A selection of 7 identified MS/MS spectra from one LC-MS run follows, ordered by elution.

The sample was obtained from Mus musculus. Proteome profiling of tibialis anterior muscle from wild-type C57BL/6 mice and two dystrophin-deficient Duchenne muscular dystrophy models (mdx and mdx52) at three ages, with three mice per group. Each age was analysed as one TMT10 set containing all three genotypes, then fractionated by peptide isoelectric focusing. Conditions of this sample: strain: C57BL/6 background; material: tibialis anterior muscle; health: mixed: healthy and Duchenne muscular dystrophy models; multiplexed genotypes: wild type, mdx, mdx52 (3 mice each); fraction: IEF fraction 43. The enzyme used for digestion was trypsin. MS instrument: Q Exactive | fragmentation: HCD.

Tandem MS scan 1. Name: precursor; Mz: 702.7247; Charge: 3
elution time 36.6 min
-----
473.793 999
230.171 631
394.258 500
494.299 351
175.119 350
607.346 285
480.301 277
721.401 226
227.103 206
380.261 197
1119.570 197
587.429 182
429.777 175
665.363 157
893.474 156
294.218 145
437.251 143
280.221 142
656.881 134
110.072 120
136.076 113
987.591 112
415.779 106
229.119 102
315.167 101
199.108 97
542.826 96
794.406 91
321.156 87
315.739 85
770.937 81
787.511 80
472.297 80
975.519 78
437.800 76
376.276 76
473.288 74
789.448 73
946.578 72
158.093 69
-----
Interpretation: [+229.1629]-K[+229.1629]AEAEPEVEVEVYR (0.99)
Theoretical neutral mass: 2105.1410 Da | Intensity explained: 65%
What each peak is: 175.119 -> y1, 437.251 -> y3, 665.363 -> y5, 794.406 -> y6, 893.474 -> y7, 1119.570 -> y9, 587.429 -> b1, 294.218 -> b1++, 787.511 -> b3, 394.258 -> b3++, 429.777 -> b4++, 987.591 -> b5, 494.299 -> b5++, 542.826 -> b6++, 607.346 -> b7++, 656.881 -> b8++, 721.401 -> b9++, 770.937 -> b10++, 158.093 -> y1-NH3, 321.156 -> y2-NH3, 199.108 -> int(EP-CO), 227.103 -> int(EP), 229.119 -> int(EV), 136.076 -> immonium Y, 230.171 -> whole tag

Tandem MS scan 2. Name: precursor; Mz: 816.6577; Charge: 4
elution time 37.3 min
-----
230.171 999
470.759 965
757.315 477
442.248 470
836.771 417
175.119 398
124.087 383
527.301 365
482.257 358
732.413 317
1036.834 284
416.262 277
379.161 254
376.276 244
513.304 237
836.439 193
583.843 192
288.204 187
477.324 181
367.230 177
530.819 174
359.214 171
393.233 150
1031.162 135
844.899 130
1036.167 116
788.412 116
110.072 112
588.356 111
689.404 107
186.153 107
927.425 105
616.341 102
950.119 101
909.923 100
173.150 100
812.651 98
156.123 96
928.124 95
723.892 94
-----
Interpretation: [+229.1629]-HDC[+57.0215]DLLREQYEEEQESK[+229.1629]AELQR (0.90)
Theoretical neutral mass: 3262.5930 Da | Intensity explained: 46% | Species: Mus musculus
What each peak is: 175.119 -> y1, 416.262 -> y3, 616.341 -> y5, 530.819 -> y7++, 723.892 -> y10++, 788.412 -> y11++, 836.439 -> y18+++, 928.124 -> y20+++, 367.230 -> b1, 482.257 -> b2, 757.315 -> b4, 379.161 -> b4++, 844.899 -> b11++, 950.119 -> b19+++, 110.072 -> immonium H, 230.171 -> whole tag, 836.771 -> y18+++ M+1

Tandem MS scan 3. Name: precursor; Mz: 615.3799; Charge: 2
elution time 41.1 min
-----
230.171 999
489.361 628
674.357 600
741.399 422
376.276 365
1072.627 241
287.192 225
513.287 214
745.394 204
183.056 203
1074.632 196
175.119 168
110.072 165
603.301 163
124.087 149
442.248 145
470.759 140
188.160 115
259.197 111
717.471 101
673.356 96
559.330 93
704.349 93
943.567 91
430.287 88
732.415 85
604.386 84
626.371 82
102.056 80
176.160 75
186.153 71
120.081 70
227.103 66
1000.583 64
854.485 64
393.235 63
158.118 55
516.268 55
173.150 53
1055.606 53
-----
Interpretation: [+229.1629]-GPELDLK[+229.1629] (0.98)
Theoretical neutral mass: 1228.7433 Da | Intensity explained: 49% | Species: Mus musculus
What each peak is: 376.276 -> y1, 489.361 -> y2, 604.386 -> y3, 717.471 -> y4, 943.567 -> y6, 287.192 -> b1, 513.287 -> b3, 626.371 -> b4, 741.399 -> b5, 854.485 -> b6, 259.197 -> a1, 102.056 -> immonium E, 230.171 -> whole tag

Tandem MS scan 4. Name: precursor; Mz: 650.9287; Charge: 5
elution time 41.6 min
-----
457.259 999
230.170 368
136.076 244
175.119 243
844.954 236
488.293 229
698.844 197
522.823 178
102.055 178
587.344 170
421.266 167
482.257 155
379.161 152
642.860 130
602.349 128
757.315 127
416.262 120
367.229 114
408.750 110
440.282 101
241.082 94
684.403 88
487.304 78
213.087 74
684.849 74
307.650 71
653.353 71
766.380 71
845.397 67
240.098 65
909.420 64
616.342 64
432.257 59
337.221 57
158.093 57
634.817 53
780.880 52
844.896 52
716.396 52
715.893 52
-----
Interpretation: [+229.1629]-HDC[+57.0215]DLLREQYEEEMEAK[+229.1629]AELQR (0.90)
Theoretical neutral mass: 3249.5800 Da | Intensity explained: 47% | Species: Mus musculus
What each peak is: 175.119 -> y1, 416.262 -> y3, 616.342 -> y5, 487.304 -> y6++, 522.823 -> y7++, 587.344 -> y8++, 367.229 -> b1, 482.257 -> b2, 757.315 -> b4, 379.161 -> b4++, 634.817 -> b8++, 698.844 -> b9++, 844.896 -> b11++, 909.420 -> b12++, 158.093 -> y1-NH3, 102.055 -> immonium E, 136.076 -> immonium Y, 230.170 -> whole tag, 845.397 -> b11++ M+1

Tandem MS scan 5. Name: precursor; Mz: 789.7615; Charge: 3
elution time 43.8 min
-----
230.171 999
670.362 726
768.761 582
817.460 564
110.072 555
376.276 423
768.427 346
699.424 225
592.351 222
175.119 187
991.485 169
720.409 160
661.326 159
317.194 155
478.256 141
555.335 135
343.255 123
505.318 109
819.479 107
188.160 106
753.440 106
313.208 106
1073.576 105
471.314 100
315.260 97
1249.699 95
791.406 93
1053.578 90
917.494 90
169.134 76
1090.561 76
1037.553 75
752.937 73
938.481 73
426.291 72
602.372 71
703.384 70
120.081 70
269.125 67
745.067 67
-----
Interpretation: [+229.1629]-M[+15.9949]LEDERVPVSFVQSEK[+229.1629] (0.99)
Theoretical neutral mass: 2366.2557 Da | Intensity explained: 63% | Species: Mus musculus
What each peak is: 376.276 -> y1, 505.318 -> y2, 592.351 -> y3, 720.409 -> y4, 819.479 -> y5, 1053.578 -> y7, 1249.699 -> y9, 752.937 -> y11++, 817.460 -> y12++, 703.384 -> y4-NH3, 426.291 -> b2-CH4SO, 555.335 -> b3-CH4SO, 670.362 -> b4-CH4SO, 768.427 -> prec-CH4SO+++, 120.081 -> immonium F, 230.171 -> whole tag, 753.440 -> y11++ M+1, 768.761 -> prec-CH4SO+++ M+1

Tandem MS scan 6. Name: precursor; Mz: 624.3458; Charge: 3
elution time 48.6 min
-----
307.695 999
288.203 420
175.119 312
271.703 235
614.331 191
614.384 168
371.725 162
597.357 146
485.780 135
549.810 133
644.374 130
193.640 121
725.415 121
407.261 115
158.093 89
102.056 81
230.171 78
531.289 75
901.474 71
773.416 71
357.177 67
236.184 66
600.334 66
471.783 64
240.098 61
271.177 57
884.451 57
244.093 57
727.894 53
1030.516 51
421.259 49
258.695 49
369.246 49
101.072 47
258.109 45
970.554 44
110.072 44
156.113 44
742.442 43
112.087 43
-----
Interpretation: [+229.1629]-RLDQVEQELNELR (0.99)
Theoretical neutral mass: 1870.0111 Da | Intensity explained: 85% | Species: Mus musculus
What each peak is: 175.119 -> y1, 288.203 -> y2, 531.289 -> y4, 644.374 -> y5, 773.416 -> y6, 901.474 -> y7, 1030.516 -> y8, 193.640 -> b1++, 614.384 -> b3, 307.695 -> b3++, 742.442 -> b4, 371.725 -> b4++, 421.259 -> b5++, 970.554 -> b6, 485.780 -> b6++, 549.810 -> b7++, 614.331 -> b8++, 727.894 -> b10++, 158.093 -> y1-NH3, 271.177 -> y2-NH3, 884.451 -> y7-NH3, 597.357 -> b3-NH3, 725.415 -> b4-NH3, 240.098 -> int(EQ-H2O), 244.093 -> int(DQ), 258.109 -> int(EQ), 357.177 -> int(LDQ), 101.072 -> immonium Q, 102.056 -> immonium E, 112.087 -> immonium R-NH3, 230.171 -> whole tag

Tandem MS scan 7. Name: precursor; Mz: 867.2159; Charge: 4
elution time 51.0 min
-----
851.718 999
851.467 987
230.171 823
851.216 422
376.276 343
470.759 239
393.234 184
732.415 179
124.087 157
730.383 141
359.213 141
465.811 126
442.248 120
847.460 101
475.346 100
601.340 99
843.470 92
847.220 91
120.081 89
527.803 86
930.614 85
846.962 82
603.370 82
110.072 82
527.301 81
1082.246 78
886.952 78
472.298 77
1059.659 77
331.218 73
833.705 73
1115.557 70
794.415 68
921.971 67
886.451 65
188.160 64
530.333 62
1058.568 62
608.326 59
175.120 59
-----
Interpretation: [+229.1629]-ELEEISERLEEAGGATSAQIEM[+15.9949]NK[+229.1629]K[+229.1629] (0.90)
Theoretical neutral mass: 3464.8277 Da | Intensity explained: 67%
What each peak is: 376.276 -> y1, 359.213 -> b1, 472.298 -> b2, 601.340 -> b3, 730.383 -> b4, 843.470 -> b5, 608.326 -> b8++, 886.451 -> b14++, 921.971 -> b15++, 1115.557 -> b19++, 930.614 -> y4-CH4SO, 1059.659 -> y5-CH4SO, 331.218 -> a1, 851.216 -> prec-CH4SO++++, 230.171 -> whole tag, 851.467 -> prec-CH4SO++++ M+1, 851.718 -> prec-CH4SO++++ M+2, 886.952 -> b14++ M+1